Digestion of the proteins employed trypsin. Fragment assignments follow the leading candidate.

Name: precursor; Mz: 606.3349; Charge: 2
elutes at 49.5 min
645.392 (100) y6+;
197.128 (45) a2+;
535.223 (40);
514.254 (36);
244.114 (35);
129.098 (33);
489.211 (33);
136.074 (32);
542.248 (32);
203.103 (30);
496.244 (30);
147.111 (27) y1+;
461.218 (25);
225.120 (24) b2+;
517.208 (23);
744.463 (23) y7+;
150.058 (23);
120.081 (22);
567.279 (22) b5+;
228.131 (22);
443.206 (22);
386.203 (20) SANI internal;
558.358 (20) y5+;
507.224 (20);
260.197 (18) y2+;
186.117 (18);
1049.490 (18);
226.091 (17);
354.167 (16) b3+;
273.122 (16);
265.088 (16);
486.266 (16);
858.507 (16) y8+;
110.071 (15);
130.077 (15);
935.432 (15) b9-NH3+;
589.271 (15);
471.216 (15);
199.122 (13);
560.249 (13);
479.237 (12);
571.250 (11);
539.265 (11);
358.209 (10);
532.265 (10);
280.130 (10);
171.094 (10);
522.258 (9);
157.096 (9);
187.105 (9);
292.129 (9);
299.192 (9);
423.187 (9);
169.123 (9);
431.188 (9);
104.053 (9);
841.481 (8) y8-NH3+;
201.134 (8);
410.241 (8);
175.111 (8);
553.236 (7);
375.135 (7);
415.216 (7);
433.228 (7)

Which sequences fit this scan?
(pyro)-QLENVSANIIK, 99%

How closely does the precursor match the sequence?
Computed m/z 606.3352, giving -0.4 ppm error.